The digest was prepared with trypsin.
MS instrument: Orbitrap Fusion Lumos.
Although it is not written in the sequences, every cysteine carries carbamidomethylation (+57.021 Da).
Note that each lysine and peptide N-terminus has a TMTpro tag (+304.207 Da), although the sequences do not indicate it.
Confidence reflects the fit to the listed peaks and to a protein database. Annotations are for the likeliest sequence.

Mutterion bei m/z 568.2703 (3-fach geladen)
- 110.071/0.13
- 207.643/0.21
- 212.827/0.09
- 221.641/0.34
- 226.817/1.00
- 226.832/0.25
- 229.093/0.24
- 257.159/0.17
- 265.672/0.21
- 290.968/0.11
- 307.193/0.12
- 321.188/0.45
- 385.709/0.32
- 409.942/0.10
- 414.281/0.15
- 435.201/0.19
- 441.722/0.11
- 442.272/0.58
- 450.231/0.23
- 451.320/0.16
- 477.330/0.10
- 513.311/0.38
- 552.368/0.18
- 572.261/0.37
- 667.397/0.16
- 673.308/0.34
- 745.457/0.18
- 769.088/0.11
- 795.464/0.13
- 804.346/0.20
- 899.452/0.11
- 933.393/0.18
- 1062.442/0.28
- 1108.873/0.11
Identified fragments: y3 = 435.201 | y4 = 572.261 | y5 = 673.308 | y6 = 804.346 | y7 = 933.393 | y8 = 1062.442 | b1 = 442.272 | b1^2 = 221.641 | b2 = 513.311 | b2^2 = 257.159 | b3^2 = 321.188 | b4^2 = 385.709 | b5 = 899.452 | b5^2 = 450.231 | b5-NH3^2 = 441.722 | a1 = 414.281 | imm H = 110.071
Suggested sequence: HAQEEMTHMQ(+0.98)R
Match probability: 0.95
Chemical formula: C63[13C]7H112N20[15N]2O23S2 | Calculated mass: 1701.7888 Da | Precursor mass error: +0.2 ppm | Intensity explained: 57% | Order not shown by the fragments: M9-R11